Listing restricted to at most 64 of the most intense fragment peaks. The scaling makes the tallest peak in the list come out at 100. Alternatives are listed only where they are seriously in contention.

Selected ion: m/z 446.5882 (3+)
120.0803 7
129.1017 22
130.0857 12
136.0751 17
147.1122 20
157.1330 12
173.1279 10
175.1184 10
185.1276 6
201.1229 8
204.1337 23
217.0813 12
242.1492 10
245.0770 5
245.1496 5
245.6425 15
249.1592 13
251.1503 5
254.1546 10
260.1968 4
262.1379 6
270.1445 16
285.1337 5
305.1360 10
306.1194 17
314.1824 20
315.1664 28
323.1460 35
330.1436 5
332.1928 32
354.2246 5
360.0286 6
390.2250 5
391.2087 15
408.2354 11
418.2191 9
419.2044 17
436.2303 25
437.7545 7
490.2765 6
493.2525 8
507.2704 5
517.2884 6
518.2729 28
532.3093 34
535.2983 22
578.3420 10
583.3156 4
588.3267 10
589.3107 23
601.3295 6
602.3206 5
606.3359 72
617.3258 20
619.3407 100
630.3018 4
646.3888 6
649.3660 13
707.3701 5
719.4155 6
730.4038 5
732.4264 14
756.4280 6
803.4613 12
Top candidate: QGHIVAISSIQGK
Match confidence: very strong
Modifications: none; Calculated mass: 1336.7463 Da; Cleavages seen: 9 of 12; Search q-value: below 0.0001; Species: Homo sapiens; Stretches of unproven order: Q1-H3, S9-I10
Ion assignments: 129.1017: y_1-H2O, 130.0857: y_1-NH3, 147.1122: y_1, 157.1330: internal AI-CO, 173.1279: internal IS-CO, 185.1276: internal AI, 201.1229: internal IS, 204.1337: y_2, 242.1492: internal IQ, 251.1503: internal HI, 305.1360: b_3-H2O, 306.1194: b_3-NH3, 314.1824: y_3-H2O, 315.1664: y_3-NH3, 323.1460: b_3, 332.1928: y_3, 408.2354: a_4, 418.2191: b_4-H2O, 419.2044: b_4-NH3, 436.2303: b_4, 517.2884: b_5-H2O, 518.2729: b_5-NH3, 532.3093: y_5, 535.2983: b_5, 578.3420: a_6, 588.3267: b_6-H2O, 589.3107: b_6-NH3, 601.3295: y_6-H2O, 606.3359: b_6, 619.3407: y_6, 719.4155: b_7, 732.4264: y_7, 803.4613: y_8

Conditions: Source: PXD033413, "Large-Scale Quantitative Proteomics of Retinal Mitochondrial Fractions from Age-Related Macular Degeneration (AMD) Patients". Source organism: Homo sapiens. Experimental condition: material: retinal pigment epithelium, organelle-enriched fraction; clinical group: no AMD (Minnesota Grading System stage 1). Digestion protease: trypsin. Acquisition was done on Orbitrap Fusion Lumos.